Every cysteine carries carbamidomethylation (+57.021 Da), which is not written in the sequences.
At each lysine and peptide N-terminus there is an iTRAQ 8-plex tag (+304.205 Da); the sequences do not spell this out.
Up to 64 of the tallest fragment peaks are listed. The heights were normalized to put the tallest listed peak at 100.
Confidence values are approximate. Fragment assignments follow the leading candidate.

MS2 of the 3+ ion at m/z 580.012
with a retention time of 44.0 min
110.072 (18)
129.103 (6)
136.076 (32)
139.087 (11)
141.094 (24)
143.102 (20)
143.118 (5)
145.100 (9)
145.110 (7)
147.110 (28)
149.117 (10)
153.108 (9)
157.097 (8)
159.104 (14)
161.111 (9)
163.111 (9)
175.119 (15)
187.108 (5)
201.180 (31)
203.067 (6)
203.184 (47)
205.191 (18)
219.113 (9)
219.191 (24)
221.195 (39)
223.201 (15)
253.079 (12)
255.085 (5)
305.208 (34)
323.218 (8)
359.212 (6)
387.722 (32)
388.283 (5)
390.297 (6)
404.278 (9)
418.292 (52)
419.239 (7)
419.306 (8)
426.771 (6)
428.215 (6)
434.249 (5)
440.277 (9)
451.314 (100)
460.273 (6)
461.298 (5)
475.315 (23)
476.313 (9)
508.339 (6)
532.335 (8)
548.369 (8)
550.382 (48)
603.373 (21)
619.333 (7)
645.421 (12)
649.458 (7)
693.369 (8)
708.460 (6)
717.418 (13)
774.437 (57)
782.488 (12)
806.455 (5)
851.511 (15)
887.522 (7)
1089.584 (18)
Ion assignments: 451.314 y1, 550.382 y2, 649.458 y3, 851.511 y5, 418.292 b1, 475.315 b2, 603.373 b3, 717.418 b4, 774.437 b5, 887.522 b6, 1089.584 b8, 390.297 a1
Proposed sequence: LGQNGISDVVK - 99%
Formula: C62[13C]14H132N20[15N]2O23; Calculated mass: 1737.0246 Da; Intensity explained: 35%; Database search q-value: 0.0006; Peptide ends: one end was not made by the enzyme

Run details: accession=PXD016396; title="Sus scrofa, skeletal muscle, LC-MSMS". Species sampled: Sus scrofa domesticus. Sample details: run type: fraction series; strain: Duroc x Landrace x Large White crossbred; material: longissimus dorsi skeletal muscle; multiplexed diets: control (1.31% lysine), lysine deficiency (0.83% lysine), lysine rescue, pooled reference; fraction: 14. Proteins were cut into peptides with trypsin. The instrument in this experiment was Orbitrap Fusion; ions were fragmented by HCD.